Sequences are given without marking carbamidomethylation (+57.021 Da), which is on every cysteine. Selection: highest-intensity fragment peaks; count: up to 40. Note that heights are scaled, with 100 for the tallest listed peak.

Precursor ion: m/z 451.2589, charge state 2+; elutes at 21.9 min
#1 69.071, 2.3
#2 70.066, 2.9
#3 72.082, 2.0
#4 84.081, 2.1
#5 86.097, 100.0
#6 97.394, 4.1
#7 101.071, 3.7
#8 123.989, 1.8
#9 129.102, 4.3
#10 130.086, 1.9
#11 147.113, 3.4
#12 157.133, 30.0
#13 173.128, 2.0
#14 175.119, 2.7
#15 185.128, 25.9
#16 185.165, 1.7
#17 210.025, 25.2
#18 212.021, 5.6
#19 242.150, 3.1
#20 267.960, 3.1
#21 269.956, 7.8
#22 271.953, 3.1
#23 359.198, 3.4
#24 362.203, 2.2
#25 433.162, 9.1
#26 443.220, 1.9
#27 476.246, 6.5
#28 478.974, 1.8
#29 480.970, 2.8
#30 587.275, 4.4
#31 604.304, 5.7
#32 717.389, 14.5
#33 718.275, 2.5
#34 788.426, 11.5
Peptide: LAINQSQK
How sure: 98%
Chemical formula: C38H68N12O13; Error: +0.4 ppm; Matched intensity: 70%; Bonds covered: 5 of 7; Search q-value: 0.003; Source protein: ENTH domain-containing protein (PLOB_00038633, A0ABN8P7K5); Observed mass: 900.503 Da; Peptide ends: one end was not made by the enzyme; Residues the ladder does not order: N4-Q5, S6-Q7
Fragment ions: 147.113 y1, 362.203 y3, 604.304 y5, 717.389 y6, 359.198 y6 2+, 788.426 y7, 185.128 b2, 129.102 y1-H2O, 130.086 y1-NH3, 587.275 y5-NH3, 157.133 a2, 84.081 immonium K-NH3, 86.097 immonium L/I, 101.071 immonium Q

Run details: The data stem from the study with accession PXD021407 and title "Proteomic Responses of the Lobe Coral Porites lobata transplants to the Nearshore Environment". The sample originates from Porites lobata. Coral host S9 fraction in 6 M urea, centrifuged to remove zooxanthellae; reduced, alkylated, trypsin-digested; nanoLC C18 (5-35% acetonitrile, 90 min) on Q Exactive, top-20 DDA, triplicate injections, QC every 5th injection. Sample details: material: coral fragment; extract: host S9 post-mitochondrial protein fraction, tryptic digest. Proteins were cut into peptides with trypsin. Instrument: Q Exactive, HCD.